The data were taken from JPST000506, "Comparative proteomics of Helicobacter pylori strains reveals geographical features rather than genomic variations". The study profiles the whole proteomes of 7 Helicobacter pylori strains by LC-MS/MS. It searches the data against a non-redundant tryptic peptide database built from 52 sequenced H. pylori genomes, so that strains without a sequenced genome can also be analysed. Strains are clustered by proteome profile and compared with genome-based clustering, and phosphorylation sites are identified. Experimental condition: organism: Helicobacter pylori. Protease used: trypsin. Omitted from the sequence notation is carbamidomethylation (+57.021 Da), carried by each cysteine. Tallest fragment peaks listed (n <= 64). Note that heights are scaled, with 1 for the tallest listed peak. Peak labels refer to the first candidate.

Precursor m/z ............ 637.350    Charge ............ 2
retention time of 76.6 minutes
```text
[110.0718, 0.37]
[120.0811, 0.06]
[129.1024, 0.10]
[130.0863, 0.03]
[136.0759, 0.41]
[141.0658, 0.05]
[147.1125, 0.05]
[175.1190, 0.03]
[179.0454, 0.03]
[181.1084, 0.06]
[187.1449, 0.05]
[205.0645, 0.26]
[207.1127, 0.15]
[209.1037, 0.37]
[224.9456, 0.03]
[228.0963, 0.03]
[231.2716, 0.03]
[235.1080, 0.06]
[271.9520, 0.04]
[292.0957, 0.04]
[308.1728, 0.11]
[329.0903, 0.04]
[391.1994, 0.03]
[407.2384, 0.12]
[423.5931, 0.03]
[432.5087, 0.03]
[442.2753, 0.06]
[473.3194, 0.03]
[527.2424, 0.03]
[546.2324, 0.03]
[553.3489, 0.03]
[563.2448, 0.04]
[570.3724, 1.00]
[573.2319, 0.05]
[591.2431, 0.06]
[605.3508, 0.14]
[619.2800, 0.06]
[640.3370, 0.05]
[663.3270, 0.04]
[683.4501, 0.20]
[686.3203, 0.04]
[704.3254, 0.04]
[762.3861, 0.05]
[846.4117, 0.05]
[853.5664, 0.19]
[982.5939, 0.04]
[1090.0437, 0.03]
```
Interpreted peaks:
ion	m/z
y1-H2O	129.1024
y1-NH3	130.0863
b2-CH4SO	141.0658
y1	147.1125
b2	205.0645
b3-CH4SO	228.0963
b3	292.0957
y4	473.3194
b6-CH4SO	527.2424
y5-NH3	553.3489
a6	563.2448
y5	570.3724
b6-H2O	573.2319
b6	591.2431
precursor-CH4SO++	605.3508
y6	683.4501
b7-H2O	686.3203
b7	704.3254
y8	853.5664
y9	982.5939
Putative IDs: {"M[Oxidation]GSEGLIPGLRK": 0.99}
PTMs: oxidation on M1; Formula: C54H96N16O17S; Theoretical neutral mass: 1272.6860 Da; Share of listed intensity explained: 50%; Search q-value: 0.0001; Protein match: Small ribosomal subunit protein uS14 (rpsZ, P56021)